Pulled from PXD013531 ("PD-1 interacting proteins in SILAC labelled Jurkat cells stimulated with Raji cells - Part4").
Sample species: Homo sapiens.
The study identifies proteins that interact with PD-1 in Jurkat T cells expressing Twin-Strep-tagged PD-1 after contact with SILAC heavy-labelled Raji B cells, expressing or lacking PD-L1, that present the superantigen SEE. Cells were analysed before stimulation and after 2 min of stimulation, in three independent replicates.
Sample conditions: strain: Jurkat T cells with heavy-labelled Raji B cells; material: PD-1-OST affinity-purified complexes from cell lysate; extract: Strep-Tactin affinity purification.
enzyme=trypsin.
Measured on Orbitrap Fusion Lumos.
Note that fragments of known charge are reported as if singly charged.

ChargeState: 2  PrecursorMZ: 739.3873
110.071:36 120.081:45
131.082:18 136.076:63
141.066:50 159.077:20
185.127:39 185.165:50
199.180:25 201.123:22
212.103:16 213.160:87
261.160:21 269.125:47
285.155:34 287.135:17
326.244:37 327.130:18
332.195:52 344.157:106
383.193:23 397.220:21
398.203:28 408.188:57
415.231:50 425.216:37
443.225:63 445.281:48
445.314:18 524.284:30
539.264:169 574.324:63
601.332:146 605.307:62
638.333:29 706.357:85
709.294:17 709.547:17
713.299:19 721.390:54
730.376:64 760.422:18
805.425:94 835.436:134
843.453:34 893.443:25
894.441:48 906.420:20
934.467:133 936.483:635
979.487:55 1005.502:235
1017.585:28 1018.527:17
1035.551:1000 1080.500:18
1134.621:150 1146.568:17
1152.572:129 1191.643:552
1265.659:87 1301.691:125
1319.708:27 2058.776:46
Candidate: GTQGVVTNFEIFR[Label:13C(6)15N(4)] - 99%
Elemental formula: C60[13C]6H102N14[15N]4O20
Precursor error: +0.0 ppm
Protein: Eukaryotic translation initiation factor 3 subunit B (EIF3B, P55884)
Neutral mass: 1476.760 Da
Order not shown by the fragments: G1-T2
What each peak is: 120.08 is imm(F), 131.08 is a2, 141.07 is b2-H2O, 159.08 is b2, 185.13 is y1, 201.12 is internal VT, 261.16 is internal IF, 269.13 is b3-H2O, 285.16 is internal QGV, 287.14 is b3, 327.13 is b4-NH3, 332.20 is y2, 344.16 is b4, 415.23 is a5, 425.22 is b5-H2O, 443.23 is b5, 445.28 is y3, 524.28 is b6-H2O, 574.32 is y4, 721.39 is y5, 730.38 is prec-H2O^2, 835.44 is y6, 936.48 is y7, 1018.53 is y8-NH3, 1035.55 is y8, 1134.62 is y9, 1191.64 is y10, 1301.69 is y11-H2O, 1319.71 is y11